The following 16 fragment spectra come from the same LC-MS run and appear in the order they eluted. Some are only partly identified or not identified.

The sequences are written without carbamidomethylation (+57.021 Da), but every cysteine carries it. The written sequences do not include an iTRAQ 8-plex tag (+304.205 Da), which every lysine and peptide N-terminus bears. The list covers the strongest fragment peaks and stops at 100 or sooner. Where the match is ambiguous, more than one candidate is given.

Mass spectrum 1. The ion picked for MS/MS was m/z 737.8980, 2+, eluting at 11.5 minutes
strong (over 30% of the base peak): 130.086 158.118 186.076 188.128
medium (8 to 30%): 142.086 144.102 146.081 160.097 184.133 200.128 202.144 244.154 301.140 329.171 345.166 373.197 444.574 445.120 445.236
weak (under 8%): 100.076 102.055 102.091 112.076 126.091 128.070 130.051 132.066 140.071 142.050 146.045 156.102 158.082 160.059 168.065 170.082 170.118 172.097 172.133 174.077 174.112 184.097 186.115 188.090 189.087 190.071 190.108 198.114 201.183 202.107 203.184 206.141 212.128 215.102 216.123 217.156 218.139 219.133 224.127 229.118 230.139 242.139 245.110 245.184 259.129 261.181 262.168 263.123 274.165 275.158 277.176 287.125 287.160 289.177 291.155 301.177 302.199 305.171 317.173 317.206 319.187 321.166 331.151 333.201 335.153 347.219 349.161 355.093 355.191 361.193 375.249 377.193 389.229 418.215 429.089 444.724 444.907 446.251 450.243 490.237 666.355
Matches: no peptide assigned
Precursor neutral mass: 1473.781 Da

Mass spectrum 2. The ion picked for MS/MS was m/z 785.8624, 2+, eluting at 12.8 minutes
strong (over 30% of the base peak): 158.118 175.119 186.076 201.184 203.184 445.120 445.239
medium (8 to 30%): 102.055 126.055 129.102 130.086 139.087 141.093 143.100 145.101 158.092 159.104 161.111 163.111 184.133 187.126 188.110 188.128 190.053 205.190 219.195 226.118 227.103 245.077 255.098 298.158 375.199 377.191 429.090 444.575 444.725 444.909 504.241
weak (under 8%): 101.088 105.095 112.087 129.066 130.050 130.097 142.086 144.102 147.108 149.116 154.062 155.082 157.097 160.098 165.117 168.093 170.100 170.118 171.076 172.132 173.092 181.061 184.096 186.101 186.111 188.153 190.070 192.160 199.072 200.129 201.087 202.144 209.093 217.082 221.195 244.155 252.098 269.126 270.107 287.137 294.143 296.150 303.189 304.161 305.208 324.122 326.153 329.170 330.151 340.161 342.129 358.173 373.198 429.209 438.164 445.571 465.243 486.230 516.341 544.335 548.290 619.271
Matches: none found
Precursor neutral mass: 1569.710 Da

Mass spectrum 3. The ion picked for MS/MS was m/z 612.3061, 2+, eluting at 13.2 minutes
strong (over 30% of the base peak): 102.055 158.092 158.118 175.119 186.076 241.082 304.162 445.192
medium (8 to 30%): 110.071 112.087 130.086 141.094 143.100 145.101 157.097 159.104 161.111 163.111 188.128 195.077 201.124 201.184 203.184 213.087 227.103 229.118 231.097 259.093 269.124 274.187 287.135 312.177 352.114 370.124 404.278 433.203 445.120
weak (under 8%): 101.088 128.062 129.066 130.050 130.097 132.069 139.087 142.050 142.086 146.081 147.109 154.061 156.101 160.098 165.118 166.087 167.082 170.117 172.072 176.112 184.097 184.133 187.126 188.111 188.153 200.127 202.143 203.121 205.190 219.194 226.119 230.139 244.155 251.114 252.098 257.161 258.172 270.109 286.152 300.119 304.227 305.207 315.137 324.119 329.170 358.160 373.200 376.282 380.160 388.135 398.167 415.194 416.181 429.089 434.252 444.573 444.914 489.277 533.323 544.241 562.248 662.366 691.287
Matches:
* VEEEEER - 90%
Modified residues: only the fixed ones | Cleavages seen: 6 of 6 | Precursor neutral mass: 1222.598 Da
Annotated peaks: 175.12 -> y1, 304.16 -> y2, 433.20 -> y3, 562.25 -> y4, 691.29 -> y5, 404.28 -> b1, 533.32 -> b2, 662.37 -> b3, 158.09 -> y1-NH3, 286.15 -> y2-H2O, 287.14 -> y2-NH3, 415.19 -> y3-H2O, 416.18 -> y3-NH3, 544.24 -> y4-H2O, 376.28 -> a1, 370.12 -> internal EEE-H2O, 388.14 -> internal EEE, 102.06 -> E immonium, 112.09 -> R-NH3 immonium, 305.21 -> whole tag

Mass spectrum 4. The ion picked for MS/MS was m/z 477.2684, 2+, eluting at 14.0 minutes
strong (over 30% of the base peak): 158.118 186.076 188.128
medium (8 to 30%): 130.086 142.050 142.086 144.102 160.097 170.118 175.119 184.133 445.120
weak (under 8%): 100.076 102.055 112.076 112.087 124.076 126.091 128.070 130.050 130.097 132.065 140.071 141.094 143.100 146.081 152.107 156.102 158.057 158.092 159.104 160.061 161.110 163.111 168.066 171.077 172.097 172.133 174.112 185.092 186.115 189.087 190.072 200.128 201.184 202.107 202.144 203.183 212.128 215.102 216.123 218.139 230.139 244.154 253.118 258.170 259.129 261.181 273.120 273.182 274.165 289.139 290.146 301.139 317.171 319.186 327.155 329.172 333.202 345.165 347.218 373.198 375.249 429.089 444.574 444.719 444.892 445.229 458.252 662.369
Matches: none found
Precursor neutral mass: 952.522 Da

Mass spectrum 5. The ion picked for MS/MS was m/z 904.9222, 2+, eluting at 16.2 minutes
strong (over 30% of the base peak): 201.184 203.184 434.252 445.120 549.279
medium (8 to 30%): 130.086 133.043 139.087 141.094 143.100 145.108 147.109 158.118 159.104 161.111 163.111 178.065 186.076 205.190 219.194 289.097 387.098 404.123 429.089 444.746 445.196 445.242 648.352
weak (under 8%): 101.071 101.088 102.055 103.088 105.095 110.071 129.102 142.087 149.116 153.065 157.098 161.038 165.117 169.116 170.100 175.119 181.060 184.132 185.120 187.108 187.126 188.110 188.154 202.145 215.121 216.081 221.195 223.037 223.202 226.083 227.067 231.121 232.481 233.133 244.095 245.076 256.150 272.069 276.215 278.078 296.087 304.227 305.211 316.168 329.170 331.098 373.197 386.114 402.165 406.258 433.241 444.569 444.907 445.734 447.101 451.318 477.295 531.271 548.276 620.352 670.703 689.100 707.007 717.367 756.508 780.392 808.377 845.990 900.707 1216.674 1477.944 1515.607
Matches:
* EDFSDFGDFVGNR - 45%
Precursor neutral mass: 1807.830 Da
Annotated peaks: 175.12 -> y1, 445.24 -> y4, 434.25 -> b1, 549.28 -> b2, 531.27 -> b2-H2O, 406.26 -> a1, 102.06 -> E immonium, 305.21 -> whole tag

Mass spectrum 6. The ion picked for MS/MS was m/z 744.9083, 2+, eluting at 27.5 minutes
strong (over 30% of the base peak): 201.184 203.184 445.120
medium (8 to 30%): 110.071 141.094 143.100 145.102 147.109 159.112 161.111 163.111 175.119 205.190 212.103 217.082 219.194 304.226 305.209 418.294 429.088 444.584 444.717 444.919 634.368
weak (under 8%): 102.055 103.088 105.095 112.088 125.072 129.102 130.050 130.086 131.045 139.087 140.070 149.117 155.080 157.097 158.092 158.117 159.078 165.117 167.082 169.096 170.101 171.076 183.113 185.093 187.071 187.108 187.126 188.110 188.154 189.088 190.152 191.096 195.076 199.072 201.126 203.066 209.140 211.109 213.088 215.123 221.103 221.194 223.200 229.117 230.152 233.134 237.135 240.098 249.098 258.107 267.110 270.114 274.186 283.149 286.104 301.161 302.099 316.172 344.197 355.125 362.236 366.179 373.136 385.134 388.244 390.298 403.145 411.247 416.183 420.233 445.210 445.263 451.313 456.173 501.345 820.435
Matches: unknown
Precursor neutral mass: 1487.802 Da

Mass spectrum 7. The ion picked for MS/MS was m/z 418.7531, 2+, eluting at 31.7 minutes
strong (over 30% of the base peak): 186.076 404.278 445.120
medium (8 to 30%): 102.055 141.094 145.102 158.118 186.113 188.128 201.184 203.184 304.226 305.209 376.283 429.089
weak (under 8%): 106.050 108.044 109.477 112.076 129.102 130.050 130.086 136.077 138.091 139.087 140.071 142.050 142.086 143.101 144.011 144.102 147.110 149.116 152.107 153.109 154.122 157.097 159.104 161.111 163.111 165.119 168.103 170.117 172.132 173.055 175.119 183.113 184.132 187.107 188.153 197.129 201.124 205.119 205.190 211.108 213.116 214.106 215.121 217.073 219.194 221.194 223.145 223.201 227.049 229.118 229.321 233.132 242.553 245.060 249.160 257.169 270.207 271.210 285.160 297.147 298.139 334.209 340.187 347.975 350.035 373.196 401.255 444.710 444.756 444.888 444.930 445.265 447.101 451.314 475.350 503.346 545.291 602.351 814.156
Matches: unidentified
Precursor neutral mass: 835.492 Da

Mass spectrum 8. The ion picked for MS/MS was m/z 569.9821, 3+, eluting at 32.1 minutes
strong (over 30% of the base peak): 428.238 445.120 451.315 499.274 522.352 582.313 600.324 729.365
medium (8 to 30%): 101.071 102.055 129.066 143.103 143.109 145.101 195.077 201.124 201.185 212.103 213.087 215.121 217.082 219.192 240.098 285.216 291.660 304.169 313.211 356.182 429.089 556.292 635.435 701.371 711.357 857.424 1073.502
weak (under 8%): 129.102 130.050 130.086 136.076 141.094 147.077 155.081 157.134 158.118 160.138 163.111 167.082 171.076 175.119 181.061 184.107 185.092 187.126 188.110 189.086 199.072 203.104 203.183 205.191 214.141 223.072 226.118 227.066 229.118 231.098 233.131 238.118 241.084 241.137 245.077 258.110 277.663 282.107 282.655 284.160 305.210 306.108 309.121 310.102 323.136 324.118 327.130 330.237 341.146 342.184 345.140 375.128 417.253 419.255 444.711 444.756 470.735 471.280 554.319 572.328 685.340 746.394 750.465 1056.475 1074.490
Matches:
* RPRSESRSWSR - 25%
* AFSTSSGLVEHIR - 25%
More than one sequence is compatible with the scan.
Precursor neutral mass: 1706.924 Da
Annotated peaks under the best match: 175.12 -> y1, 102.06 -> E immonium, 305.21 -> whole tag

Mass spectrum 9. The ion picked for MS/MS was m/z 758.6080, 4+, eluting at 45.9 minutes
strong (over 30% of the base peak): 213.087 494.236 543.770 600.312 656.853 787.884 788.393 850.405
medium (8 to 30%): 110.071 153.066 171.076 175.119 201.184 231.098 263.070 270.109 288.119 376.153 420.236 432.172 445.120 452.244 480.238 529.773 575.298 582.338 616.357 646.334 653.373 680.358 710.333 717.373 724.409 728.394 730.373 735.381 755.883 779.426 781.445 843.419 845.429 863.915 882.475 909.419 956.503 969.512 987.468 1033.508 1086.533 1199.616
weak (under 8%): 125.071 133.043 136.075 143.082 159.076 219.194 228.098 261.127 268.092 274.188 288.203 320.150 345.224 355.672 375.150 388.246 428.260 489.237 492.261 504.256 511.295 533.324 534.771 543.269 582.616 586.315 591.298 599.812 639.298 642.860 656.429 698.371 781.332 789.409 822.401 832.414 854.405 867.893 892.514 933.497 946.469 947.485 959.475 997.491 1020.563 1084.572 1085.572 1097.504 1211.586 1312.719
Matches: unidentified
Precursor neutral mass: 3030.403 Da

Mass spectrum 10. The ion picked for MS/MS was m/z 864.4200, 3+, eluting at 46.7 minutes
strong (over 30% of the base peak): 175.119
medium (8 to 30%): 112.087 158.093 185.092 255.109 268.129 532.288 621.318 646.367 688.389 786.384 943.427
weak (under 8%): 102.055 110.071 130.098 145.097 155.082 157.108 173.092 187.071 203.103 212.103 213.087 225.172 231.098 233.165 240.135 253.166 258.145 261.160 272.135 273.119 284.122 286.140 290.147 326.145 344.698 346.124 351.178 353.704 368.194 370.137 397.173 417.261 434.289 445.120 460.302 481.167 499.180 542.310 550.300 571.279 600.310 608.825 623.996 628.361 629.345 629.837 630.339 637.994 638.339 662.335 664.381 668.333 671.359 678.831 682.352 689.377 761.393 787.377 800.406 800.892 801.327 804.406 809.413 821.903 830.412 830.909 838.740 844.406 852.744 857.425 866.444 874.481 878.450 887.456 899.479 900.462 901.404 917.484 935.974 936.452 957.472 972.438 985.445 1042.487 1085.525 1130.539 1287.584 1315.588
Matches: unassigned
Precursor neutral mass: 2590.238 Da

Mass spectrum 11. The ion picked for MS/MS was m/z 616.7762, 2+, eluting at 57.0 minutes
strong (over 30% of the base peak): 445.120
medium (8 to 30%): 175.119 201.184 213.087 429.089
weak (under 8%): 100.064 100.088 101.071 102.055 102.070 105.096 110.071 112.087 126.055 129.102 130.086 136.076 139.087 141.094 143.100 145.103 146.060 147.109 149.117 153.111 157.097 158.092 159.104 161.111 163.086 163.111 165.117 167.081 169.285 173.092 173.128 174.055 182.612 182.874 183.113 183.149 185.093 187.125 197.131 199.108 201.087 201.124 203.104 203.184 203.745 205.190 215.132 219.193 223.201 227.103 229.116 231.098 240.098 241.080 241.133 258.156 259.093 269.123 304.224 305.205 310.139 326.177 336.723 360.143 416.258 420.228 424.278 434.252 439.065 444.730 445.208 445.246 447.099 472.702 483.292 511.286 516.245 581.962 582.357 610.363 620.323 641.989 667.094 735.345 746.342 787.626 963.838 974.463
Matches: none found
Precursor neutral mass: 1231.538 Da

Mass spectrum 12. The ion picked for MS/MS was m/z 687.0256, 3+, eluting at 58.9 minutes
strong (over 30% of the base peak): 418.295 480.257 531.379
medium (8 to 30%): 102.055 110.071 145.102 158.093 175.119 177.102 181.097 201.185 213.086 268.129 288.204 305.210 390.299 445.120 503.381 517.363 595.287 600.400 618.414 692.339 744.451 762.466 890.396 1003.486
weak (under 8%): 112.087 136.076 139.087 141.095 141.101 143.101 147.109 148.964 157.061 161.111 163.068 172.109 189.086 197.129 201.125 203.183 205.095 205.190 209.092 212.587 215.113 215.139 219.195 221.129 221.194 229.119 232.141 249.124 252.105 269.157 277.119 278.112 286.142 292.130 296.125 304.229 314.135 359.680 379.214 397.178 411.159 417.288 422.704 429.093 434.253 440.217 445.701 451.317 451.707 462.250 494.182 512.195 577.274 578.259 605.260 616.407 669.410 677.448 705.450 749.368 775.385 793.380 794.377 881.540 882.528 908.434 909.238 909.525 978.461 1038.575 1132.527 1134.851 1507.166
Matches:
* LLSSGFEIDTPDTFGR - 99%
Modified residues: only the fixed ones | Cleavages seen: 15 of 15 | Protein: Ankyrin repeat domain 44 (Ankrd44, A0ABK0LPV5) | Position in protein: 391-406 | Precursor neutral mass: 2058.055 Da
Annotated peaks: 175.12 -> y1, 232.14 -> y2, 379.21 -> y3, 480.26 -> y4, 595.29 -> y5, 692.34 -> y6, 793.38 -> y7, 908.43 -> y8, 418.30 -> b1, 531.38 -> b2, 618.41 -> b3, 705.45 -> b4, 762.47 -> b5, 909.53 -> b6, 1038.58 -> b7, 158.09 -> y1-NH3, 215.11 -> y2-NH3, 462.25 -> y4-H2O, 577.27 -> y5-H2O, 578.26 -> y5-NH3, 775.39 -> y7-H2O, 890.40 -> y8-H2O, 445.70 -> y8-H2O^2+, 1003.49 -> y9-H2O, 1132.53 -> y10-H2O, 600.40 -> b3-H2O, 744.45 -> b5-H2O, 390.30 -> a1, 503.38 -> a2, 677.45 -> a4, 881.54 -> a6, 177.10 -> internal GF-CO, 201.13 -> internal LS, 205.10 -> internal GF, 213.09 -> internal PD, 221.13 -> internal TF-CO, 229.12 -> internal ID, 249.12 -> internal TF, 277.12 -> internal FE, 292.13 -> internal SGF, 296.13 -> internal DTP-H2O, 314.14 -> internal DTP, 102.06 -> E immonium, 112.09 -> R-NH3 immonium, 305.21 -> whole tag, 882.53 -> a6 M+1

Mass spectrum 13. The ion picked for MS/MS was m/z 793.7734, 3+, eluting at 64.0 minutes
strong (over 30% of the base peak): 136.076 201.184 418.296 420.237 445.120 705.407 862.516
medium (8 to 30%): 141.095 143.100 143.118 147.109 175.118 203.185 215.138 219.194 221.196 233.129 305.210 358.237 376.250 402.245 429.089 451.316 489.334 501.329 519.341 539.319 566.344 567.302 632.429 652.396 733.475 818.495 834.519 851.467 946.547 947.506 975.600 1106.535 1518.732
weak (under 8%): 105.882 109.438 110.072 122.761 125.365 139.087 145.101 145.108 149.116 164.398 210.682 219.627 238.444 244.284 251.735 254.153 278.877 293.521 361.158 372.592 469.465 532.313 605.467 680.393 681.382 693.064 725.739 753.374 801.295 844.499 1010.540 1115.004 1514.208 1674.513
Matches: no peptide assigned
Precursor neutral mass: 2378.298 Da
Some peaks fit a peptide that may have been co-isolated: ALSEIAGITLPYDTLDQVR [z=3] - 175.12 -> y1, 402.25 -> y3, 489.33 -> b2, 705.41 -> b4, 818.50 -> b5, 946.55 -> b7, 1106.54 -> y9

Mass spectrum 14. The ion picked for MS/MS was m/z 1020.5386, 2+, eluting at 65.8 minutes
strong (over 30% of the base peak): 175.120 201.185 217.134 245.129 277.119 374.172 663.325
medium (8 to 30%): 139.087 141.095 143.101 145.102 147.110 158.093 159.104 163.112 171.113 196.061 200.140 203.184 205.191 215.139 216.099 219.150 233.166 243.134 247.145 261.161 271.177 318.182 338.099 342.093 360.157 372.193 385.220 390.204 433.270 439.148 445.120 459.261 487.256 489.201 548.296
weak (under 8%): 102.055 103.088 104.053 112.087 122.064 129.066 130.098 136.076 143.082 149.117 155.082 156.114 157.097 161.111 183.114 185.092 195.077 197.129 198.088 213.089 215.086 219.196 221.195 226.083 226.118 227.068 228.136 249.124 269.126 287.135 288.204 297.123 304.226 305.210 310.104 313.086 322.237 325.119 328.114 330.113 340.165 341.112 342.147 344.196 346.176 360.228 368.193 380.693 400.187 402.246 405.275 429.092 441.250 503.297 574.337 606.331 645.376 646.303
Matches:
* QDDPFELFVAATNIR - 99%
Modified residues: only the fixed ones | Cleavages seen: 9 of 14 | Precursor neutral mass: 2039.063 Da
Annotated peaks: 175.12 -> y1, 288.20 -> y2, 402.25 -> y3, 503.30 -> y4, 574.34 -> y5, 645.38 -> y6, 433.27 -> b1, 548.30 -> b2, 663.33 -> b3, 158.09 -> y1-NH3, 271.18 -> y2-NH3, 385.22 -> y3-NH3, 646.30 -> b3-NH3, 405.28 -> a1, 102.06 -> E immonium, 112.09 -> R-NH3 immonium, 305.21 -> whole tag

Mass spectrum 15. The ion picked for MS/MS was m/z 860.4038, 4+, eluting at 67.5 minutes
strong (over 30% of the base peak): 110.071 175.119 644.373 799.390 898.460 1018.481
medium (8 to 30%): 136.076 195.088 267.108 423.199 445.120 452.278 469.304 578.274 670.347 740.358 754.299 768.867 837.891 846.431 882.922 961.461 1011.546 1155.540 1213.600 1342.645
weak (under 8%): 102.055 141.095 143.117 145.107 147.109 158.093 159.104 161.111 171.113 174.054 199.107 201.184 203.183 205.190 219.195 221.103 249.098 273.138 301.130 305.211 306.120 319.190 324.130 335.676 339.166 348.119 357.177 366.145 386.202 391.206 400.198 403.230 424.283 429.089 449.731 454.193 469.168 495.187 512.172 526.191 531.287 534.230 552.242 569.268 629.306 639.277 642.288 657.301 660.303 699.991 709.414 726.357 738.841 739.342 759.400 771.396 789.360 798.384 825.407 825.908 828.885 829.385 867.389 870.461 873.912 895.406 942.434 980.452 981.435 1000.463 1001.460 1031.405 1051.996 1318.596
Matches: not identified
Precursor neutral mass: 3437.586 Da

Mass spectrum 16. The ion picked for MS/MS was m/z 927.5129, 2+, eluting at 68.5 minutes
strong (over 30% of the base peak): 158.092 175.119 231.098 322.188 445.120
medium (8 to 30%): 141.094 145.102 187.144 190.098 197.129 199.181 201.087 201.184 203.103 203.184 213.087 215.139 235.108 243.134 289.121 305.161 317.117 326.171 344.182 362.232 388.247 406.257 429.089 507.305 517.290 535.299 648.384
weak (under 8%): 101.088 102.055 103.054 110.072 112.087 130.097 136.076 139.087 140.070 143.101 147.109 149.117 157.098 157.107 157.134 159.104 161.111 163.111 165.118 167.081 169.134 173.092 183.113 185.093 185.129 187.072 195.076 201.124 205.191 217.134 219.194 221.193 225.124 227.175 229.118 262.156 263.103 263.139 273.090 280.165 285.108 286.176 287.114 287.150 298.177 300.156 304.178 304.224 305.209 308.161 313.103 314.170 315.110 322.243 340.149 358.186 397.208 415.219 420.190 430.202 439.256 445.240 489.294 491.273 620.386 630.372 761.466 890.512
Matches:
* TELLETLAEIDFR - 99%
Modified residues: only the fixed ones | Cleavages seen: 7 of 12 | Protein: Huntingtin (Htt, P51111) | Position in protein: 837-849 | Precursor neutral mass: 1853.011 Da
Annotated peaks: 175.12 -> y1, 322.19 -> y2, 406.26 -> b1, 535.30 -> b2, 648.38 -> b3, 761.47 -> b4, 890.51 -> b5, 157.11 -> y1-H2O, 158.09 -> y1-NH3, 304.18 -> y2-H2O, 305.16 -> y2-NH3, 420.19 -> y3-NH3, 517.29 -> b2-H2O, 630.37 -> b3-H2O, 507.31 -> a2, 620.39 -> a3, 286.18 -> internal TLA, 314.17 -> internal LAE, 326.17 -> internal LET-H2O, 344.18 -> internal LET, 415.22 -> internal ETLA, 102.06 -> E immonium, 112.09 -> R-NH3 immonium, 305.21 -> whole tag

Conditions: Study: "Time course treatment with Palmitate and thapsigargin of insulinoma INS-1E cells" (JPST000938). Source organism: Rattus rattus. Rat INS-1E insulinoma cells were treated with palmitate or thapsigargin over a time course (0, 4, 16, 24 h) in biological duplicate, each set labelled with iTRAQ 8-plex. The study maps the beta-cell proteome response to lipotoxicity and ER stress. The sample: material: INS-1E insulinoma cells; strain: INS-1E. Enzyme used for proteolysis: trypsin. The fragmentation method was HCD, and the measurements were made on LTQ Orbitrap Velos.